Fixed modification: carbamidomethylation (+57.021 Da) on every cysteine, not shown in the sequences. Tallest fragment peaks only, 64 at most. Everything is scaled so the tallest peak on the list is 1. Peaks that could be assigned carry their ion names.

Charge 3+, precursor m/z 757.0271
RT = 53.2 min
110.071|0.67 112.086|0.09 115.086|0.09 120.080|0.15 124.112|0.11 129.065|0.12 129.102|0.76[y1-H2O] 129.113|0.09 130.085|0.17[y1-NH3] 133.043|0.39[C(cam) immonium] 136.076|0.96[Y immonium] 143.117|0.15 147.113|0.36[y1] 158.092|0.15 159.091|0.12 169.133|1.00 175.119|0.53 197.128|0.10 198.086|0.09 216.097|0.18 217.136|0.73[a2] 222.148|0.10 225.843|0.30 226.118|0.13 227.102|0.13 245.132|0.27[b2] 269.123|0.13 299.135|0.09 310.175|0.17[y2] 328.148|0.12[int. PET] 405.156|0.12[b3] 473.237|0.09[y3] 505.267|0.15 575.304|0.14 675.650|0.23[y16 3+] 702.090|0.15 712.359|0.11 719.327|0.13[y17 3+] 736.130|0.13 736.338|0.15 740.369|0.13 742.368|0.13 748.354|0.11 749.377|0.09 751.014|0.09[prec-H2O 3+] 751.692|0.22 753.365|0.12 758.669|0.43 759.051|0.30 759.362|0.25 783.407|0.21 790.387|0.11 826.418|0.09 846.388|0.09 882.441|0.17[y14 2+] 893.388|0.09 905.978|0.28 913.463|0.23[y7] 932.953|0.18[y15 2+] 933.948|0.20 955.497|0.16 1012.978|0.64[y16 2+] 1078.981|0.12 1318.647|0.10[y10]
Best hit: LMCTNAM[Oxidation]IYNKPETIYYK
Estimated probability: 0.90
Formula: C101H157N23O30S3
Precursor mass error: -1.5 ppm
Share of listed intensity explained: 41%
Cleavages seen: 9 of 17
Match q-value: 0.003
Source protein: Bromodomain-containing protein 7 (BRD7, Q9NPI1)
Organism: Homo sapiens
Order not shown by the fragments: N5-I8, Y9-K11, P12-I15

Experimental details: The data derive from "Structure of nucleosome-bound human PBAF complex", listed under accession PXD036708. Source species: Homo sapiens. Structural study of the recombinant 13-subunit human PBAF chromatin remodeling complex bound to an in vitro acetylated nucleosome in the ADP-BeF3 state. Cross-linking mass spectrometry of the PBAF-nucleosome complex supported cryo-EM model building; the three runs are repeat injections of one cross-linked sample. Proteins were cut into peptides with trypsin. MS/MS on Q Exactive, fragmentation by HCD.